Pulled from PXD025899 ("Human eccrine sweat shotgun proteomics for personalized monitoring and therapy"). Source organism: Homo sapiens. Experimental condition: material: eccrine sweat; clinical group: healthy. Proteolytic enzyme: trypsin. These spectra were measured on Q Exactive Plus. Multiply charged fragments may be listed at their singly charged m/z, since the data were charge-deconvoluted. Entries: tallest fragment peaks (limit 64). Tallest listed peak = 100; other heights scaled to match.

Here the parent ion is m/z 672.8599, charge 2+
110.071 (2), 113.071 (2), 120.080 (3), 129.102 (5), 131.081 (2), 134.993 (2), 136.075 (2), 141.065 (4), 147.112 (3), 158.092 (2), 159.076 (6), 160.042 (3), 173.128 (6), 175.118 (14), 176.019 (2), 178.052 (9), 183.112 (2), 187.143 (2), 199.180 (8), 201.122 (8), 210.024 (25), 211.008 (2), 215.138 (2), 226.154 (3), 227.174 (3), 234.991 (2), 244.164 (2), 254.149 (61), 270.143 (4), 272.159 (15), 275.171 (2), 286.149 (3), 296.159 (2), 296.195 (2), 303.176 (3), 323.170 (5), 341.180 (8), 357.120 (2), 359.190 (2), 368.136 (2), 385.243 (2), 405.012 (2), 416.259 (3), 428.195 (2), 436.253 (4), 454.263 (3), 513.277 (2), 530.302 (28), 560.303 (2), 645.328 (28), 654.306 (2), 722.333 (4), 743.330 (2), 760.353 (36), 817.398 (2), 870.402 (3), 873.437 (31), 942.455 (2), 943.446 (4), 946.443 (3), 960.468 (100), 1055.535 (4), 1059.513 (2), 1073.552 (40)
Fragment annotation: 175.118 = y1, 303.176 = y2, 416.259 = y3, 530.302 = y4, 645.328 = y5, 760.353 = y6, 873.437 = y7, 960.468 = y8, 1073.552 = y9, 159.076 = b2, 272.159 = b3, 385.243 = b4, 158.092 = y1-NH3, 286.149 = y2-NH3, 513.277 = y4-NH3, 743.330 = y6-NH3, 942.455 = y8-H2O, 943.446 = y8-NH3, 1055.535 = y9-H2O, 141.065 = b2-H2O, 254.149 = b3-H2O, 454.263 = b5-H2O, 131.081 = a2, 244.164 = a3, 173.128 = internal-LS-CO, 183.112 = internal-LS-H2O, 187.143 = internal-TI-CO, 199.180 = internal-IL-CO, 201.122 = internal-LS, 215.138 = internal-TI, 227.174 = internal-IL
Leading candidate: GTILSIDDNLQR
Estimated probability: 0.99
Modifications: none; Calculated monoisotopic mass: 1343.7045 Da; Precursor mass error: +0.6 ppm; Bonds covered: 10 of 11; Protein match: Desmoglein-1 (DSG1, Q02413); Taxon: Homo sapiens; Observed mass: 1343.705 Da